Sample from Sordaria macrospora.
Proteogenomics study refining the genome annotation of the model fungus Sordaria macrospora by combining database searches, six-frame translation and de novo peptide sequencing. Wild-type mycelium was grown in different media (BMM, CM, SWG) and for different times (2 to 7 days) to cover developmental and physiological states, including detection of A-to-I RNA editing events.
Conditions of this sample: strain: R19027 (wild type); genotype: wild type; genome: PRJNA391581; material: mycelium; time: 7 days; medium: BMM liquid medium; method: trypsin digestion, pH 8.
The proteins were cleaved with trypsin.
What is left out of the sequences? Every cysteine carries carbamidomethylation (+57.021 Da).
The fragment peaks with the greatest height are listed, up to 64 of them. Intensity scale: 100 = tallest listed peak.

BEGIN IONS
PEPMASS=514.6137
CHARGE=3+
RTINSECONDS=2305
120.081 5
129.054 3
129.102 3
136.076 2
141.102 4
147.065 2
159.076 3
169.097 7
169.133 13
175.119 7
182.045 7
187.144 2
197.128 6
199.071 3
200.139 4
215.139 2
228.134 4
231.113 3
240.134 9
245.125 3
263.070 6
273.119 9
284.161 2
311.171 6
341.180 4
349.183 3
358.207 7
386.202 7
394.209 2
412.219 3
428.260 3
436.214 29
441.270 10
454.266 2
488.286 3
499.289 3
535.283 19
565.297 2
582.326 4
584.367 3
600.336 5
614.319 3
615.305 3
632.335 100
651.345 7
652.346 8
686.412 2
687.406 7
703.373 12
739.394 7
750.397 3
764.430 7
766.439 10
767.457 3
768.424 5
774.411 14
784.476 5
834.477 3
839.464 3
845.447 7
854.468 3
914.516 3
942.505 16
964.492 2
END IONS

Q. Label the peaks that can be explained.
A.
- 175.119: y1 +R
- 349.183: y3 +SS
- 436.214: y4 +S
- 535.283: y5 +V
- 632.335: y6 +P
- 703.373: y7 +A
- 774.411: y8 +A
- 845.447: y9 +A
- 942.505: y10 +P
- 159.076: b2 +AS
- 273.119: b3 +N
- 386.202: b4 +I
- 499.289: b5 +I
- 600.336: b6 +T
- 768.424: b8 +PA
- 839.464: b9 +A
- 614.319: y6-H2O
- 615.305: y6-NH3
- 582.326: b6-H2O
- 245.125: a3
- 358.207: a4
- 141.102: internal-PA-CO
- 169.097: internal-PA
- 169.133: internal-PV-CO
- 187.144: internal-IT-CO
- 197.128: internal-PV
- 200.139: internal-NI-CO
- 215.139: internal-IT
- 228.134: internal-NI
- 240.134: internal-PAA
- 284.161: internal-PVS
- 311.171: internal-PAAA
- 341.180: internal-TPAA

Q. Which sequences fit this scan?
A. ASNIITPAAAPVSSSR (confidence 0.99)